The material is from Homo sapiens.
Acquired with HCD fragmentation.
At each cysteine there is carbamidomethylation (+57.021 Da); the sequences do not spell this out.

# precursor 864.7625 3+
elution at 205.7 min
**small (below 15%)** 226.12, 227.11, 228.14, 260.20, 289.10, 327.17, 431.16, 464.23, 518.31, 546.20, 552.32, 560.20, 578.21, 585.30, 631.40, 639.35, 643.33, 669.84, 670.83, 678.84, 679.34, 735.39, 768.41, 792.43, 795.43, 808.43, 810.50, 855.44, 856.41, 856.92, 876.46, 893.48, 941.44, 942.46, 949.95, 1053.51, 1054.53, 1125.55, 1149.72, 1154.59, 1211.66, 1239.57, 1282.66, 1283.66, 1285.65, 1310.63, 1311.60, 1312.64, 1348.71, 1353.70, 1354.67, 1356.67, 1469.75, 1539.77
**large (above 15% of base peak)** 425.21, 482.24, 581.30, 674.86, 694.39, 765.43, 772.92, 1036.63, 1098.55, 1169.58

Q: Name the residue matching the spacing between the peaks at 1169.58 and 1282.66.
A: Spacing 113.08 -> leucine or isoleucine (L/I), residue mass 113.08.

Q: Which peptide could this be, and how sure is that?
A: KDPQGLGVTSDAIADACQALVGPTAH
Posterior probability: 99%

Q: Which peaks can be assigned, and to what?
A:
ion	m/z
y5	482.24
y6	581.30
y4	425.21
y8	765.43
b12	1169.58
b11	1098.55
y7	694.39
y12	1239.57
y10	1053.51
y13	1310.63
b7-NH3	679.34
b8	795.43
b19(2+)	949.95
b12(2+)	585.30
y2	227.11
b6	639.35
b13 M+1	1283.66
CQ internal	289.10
y5-H2O	464.23
b13	1282.66
y9	893.48
GPTA internal	327.17
b2-H2O	226.12
PQGLGV internal	552.32
GLG internal	228.14
y9-NH3	876.46
b16	1539.77
b14	1353.70
b19-NH3(2+)	941.44

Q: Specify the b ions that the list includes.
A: b6, b8, b11, b12, b13, b14, b16 and b19.

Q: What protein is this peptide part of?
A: Probable E3 ubiquitin-protein ligase HECTD4 (HECTD4, Q9Y4D8), residues 2948 to 2973.

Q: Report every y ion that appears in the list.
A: y2, y4, y5, y6, y7, y8, y9, y10, y12 and y13.

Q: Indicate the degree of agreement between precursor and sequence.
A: The m/z should be 864.7623 in theory, so the error is +0.3 ppm.